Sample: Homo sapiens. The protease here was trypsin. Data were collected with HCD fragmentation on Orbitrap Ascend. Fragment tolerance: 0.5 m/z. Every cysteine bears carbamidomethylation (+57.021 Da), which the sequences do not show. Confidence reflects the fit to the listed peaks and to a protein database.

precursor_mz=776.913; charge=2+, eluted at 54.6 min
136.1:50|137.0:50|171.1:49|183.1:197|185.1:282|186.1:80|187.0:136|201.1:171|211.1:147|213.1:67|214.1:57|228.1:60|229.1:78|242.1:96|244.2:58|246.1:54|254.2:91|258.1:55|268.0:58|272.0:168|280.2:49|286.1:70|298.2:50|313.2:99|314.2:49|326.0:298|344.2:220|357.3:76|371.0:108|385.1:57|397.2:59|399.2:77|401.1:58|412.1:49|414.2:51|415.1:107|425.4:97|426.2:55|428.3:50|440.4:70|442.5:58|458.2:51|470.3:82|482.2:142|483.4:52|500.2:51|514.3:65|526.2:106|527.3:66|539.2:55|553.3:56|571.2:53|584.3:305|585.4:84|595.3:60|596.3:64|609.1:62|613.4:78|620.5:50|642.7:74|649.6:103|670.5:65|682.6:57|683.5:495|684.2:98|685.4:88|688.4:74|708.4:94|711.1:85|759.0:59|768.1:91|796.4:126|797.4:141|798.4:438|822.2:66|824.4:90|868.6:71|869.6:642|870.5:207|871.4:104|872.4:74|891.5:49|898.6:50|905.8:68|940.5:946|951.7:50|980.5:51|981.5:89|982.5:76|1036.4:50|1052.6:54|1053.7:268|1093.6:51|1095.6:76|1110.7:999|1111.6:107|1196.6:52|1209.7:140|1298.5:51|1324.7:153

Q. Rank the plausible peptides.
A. EVDVGLAADVGTLQR[+10.0083]
Estimated confidence: 99%

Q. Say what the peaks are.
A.
| m/z | ion |
|---|---|
| 185.1 | y(1) |
| 313.2 | y(2) |
| 584.3 | y(5) |
| 683.5 | y(6) |
| 798.4 | y(7) |
| 869.6 | y(8) |
| 940.5 | y(9) |
| 1053.7 | y(10) |
| 1110.7 | y(11) |
| 1209.7 | y(12) |
| 1324.7 | y(13) |
| 229.1 | b(2) |
| 344.2 | b(3) |
| 500.2 | b(5) |
| 613.4 | b(6) |
| 870.5 | b(9) |
| 1093.6 | y(11)-NH3 |
| 211.1 | b(2)-H2O |
| 482.2 | b(5)-H2O |
| 595.3 | b(6)-H2O |
| 201.1 | a(2) |
| 768.1 | parent-H2O²⁺ |
| 483.4 | b(5)-H2O iso1 |
| 871.4 | b(9) iso1 |
| 1111.6 | y(11) iso1 |

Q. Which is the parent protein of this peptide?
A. Delta(3,5)-Delta(2,4)-dienoyl-CoA isomerase, mitochondrial (ECH1, Q13011), residues 197 to 211.